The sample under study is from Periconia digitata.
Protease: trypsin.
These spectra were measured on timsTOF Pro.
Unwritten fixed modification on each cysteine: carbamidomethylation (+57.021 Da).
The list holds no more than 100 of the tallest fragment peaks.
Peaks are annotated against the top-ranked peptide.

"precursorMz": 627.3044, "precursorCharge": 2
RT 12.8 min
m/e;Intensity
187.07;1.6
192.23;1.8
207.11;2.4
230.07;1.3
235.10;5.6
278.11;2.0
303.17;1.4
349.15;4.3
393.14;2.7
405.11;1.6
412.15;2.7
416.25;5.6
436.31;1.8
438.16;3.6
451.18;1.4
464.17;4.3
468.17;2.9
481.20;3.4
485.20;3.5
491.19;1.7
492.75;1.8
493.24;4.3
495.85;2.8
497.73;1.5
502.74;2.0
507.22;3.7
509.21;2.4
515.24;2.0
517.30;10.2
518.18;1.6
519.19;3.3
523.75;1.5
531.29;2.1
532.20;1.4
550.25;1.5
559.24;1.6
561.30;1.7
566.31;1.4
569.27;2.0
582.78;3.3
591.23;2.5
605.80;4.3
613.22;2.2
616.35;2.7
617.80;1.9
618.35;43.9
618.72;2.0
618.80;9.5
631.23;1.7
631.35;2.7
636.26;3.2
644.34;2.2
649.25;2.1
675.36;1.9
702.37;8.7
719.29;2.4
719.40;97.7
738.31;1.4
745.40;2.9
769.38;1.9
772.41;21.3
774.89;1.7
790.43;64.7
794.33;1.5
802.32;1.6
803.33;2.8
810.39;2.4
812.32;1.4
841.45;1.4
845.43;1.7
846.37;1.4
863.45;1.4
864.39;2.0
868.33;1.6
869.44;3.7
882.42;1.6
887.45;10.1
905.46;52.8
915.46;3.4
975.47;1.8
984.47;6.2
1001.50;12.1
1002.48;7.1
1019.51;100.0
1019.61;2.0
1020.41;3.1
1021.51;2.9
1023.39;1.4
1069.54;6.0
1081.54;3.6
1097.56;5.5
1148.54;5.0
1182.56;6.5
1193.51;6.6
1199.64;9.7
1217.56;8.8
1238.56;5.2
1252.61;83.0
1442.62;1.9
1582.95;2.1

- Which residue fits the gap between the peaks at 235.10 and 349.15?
  Peak-to-peak difference 114.05; matches asparagine (N), residue mass 114.04.

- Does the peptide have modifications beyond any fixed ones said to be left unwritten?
  None.

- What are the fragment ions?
  y9 = 1019.51; y6 = 719.40; y7 = 790.43; y8 = 905.46; y5 = 618.35; y9-H2O = 1001.50; y4 = 517.30; y8-H2O = 887.45; y6-NH3 = 702.37; y9-NH3 = 1002.48; y10 = 1182.56; y3 = 416.25; b2 = 235.10; b3 = 349.15; b4 = 464.17; y10-H2O²⁺ = 582.78; b6 = 636.26; internal-YND = 393.14; a2 = 207.11; b7-H2O = 719.29; internal-YN = 278.11; b5-NH3 = 518.18

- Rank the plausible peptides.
  * AYNDATTTLQR (0.99)

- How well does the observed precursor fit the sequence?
  From the calculated m/z, 627.3097, an error of -8.4 ppm follows.

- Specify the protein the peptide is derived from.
  anthranilate synthase (PDIGIT_LOCUS1301, A0A9W4U308), residues 192 to 202.